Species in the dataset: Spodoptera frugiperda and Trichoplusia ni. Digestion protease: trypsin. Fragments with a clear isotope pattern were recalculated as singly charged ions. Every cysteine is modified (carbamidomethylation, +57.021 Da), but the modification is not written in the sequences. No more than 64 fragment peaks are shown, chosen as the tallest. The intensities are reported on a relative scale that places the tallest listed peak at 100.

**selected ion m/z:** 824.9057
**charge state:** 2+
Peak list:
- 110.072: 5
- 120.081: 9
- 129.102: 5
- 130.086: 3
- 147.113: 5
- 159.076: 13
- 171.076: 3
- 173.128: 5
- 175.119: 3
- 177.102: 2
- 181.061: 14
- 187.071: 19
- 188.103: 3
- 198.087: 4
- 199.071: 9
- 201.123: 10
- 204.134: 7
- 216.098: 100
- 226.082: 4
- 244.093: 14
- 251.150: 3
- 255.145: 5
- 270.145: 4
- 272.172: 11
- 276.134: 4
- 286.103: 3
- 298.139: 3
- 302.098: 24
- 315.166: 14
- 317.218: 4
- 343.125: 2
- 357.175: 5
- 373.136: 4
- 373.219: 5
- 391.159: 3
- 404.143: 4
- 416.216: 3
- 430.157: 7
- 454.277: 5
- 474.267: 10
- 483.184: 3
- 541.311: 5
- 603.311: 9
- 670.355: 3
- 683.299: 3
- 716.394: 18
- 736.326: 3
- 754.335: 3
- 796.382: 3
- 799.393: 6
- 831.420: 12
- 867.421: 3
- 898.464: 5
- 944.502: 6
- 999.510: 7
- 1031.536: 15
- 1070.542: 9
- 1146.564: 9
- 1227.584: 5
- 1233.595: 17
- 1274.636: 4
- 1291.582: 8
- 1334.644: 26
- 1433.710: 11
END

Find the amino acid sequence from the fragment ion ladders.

The precursor sits at m/z 824.9057 with charge 2+, so the neutral mass is 1647.797 Da.

In the y series, reading runs from the C-terminus and begins at water plus a proton (19.018):
y1 175.119: +156.101 = R
y2 272.172: +97.053 = P
y3 373.219: +101.047 = T
y4 474.267: +101.048 = T
y5 603.311: +129.044 = E
y6 716.394: +113.083 = L/I
y7 831.420: +115.026 = D
y8 944.502: +113.082 = L/I
y9 1031.536: +87.034 = S
y10 1146.564: +115.028 = D
y11 1233.595: +87.031 = S
y12 1334.644: +101.049 = T
y13 1433.710: +99.066 = V
Subtract the last y ion from the whole peptide (MH+): 215.09 = a mass that would fit N + T, or Q + S

b fragments, read from the N-terminus, starting with one proton (1.007):
b2 216.098: +215.091 = a mass that would fit N + T, or Q + S
b3 315.166: +99.068 = V
b4 416.216: +101.050 = T

Result: {215.091}VTSDSLDLETTPR, incomplete where a mass is shown. Read L as L or I.

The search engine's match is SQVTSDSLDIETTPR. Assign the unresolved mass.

215.091: SQ, 215.091 by calculation
Total: 1647.795 Da calculated, 1647.797 Da from the precursor.

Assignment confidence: confident
Fragment matches: internal VT-CO at 173.128, y1 at 175.119, a2 at 188.103, b2-H2O at 198.087, b2-NH3 at 199.071, internal VT at 201.123, b2 at 216.098, y2-NH3 at 255.145, y2 at 272.172, b3-NH3 at 298.139, b3 at 315.166, y3 at 373.219, b4 at 416.216, y4 at 474.267, y5 at 603.311, y6 at 716.394, y7 at 831.420, y8 at 944.502, y9 at 1031.536, y10 at 1146.564, y11 at 1233.595, y12 at 1334.644, y13 at 1433.710